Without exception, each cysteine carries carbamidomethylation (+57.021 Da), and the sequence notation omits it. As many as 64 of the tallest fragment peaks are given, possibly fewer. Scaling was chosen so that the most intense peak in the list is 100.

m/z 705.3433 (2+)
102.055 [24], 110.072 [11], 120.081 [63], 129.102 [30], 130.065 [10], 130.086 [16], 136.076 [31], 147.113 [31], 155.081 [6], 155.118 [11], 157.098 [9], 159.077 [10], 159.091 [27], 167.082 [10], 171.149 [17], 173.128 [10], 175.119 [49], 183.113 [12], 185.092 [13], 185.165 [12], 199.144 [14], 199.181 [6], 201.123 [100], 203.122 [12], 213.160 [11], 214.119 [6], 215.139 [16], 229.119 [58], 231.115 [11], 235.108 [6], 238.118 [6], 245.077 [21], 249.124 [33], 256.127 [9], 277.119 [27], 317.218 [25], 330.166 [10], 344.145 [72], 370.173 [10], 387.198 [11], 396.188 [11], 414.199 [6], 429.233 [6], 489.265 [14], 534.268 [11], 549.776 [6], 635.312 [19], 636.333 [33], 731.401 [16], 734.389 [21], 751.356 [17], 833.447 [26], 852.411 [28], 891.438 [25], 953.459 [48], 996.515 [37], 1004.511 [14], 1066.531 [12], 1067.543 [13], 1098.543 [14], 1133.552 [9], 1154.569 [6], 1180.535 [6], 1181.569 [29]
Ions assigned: 147.113 (y1 +K), 317.218 (y3 +GI), 489.265 (y5 +GD), 636.333 (y6 +F), 751.356 (y7 +D), 852.411 (y8 +T), 953.459 (y9 +T), 1066.531 (y10 +L), 1181.569 (y11 +D), 229.119 (b2 +VE), 344.145 (b3 +D), 129.102 (y1-H2O), 130.086 (y1-NH3), 201.123 (a2), 215.139 (int. LT), 245.077 (int. ED), 330.166 (int. DLT), 102.055 (imm(E)), 120.081 (imm(F)), 1067.543 (y10 M+1)
Putative IDs:
1. VEDLTTDFGDGIK (prob. 99%)
Chemical formula: C61H96N14O24 | Share of listed intensity explained: 51% | Bond coverage: 9 of 12 | Observed mass: 1408.672 Da

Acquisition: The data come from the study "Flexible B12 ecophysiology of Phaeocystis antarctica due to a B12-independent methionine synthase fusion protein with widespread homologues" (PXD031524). This sample is of Phaeocystis antarctica origin. Digestion enzyme: trypsin. Acquisition instrument: Q Exactive.